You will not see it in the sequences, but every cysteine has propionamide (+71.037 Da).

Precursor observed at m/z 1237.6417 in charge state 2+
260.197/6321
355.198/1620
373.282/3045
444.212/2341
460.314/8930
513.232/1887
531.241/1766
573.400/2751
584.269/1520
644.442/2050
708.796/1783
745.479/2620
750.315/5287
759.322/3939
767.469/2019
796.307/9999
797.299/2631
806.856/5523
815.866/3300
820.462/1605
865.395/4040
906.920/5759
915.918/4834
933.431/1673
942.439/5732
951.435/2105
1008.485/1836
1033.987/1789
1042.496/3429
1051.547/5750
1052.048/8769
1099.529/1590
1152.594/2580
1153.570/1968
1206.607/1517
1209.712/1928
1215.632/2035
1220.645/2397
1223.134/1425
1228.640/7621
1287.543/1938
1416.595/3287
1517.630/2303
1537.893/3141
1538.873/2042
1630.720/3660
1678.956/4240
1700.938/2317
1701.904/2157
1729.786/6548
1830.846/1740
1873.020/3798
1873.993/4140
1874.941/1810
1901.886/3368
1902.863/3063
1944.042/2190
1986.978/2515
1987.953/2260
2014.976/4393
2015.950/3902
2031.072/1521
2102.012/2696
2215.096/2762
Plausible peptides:
  AVSDASAGDYGSAIETLVTAISLIK + a sodium ion in place of a proton (+21.982 Da) (site open) [90%]
Protein match: Cleavage and polyadenylation specificity factor subunit 6 (CPSF6, Q16630)
Protein positions: 432-456
Neutral mass: 2473.269 Da
Fragment annotation:
mz,ion
260.197,y2+
373.282,y3+
444.212,b5+
460.314,y4+
513.232,b6-H2O+
531.241,b6+
573.400,y5+
584.269,b7-H2O+
644.442,y6+
745.479,y7+
1051.547,y21++
1052.048,y21++ iso1
1152.594,y23++
1209.712,y11+
1228.640,precursor-H2O++
1416.595,b15+
1517.630,b16+
1537.893,y15+
1630.720,b17+
1700.938,y16+
1729.786,b18+
1830.846,b19+
1873.020,y18+
1901.886,b20+
1944.042,y19+
1986.978,a21+
2014.976,b21+
2031.072,y20+
2102.012,b22+
2215.096,b23+

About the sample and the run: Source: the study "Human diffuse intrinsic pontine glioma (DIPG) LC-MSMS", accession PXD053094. The biological source of the sample is Homo sapiens. Recorded for this sample: material: anti-Flag immunoprecipitate from whole-cell lysate; extract: Flag affinity pull-down, SDS-PAGE gel bands. The protein sample was treated with trypsin for digestion. Acquisition details: instrument Q Exactive HF, fragmentation HCD.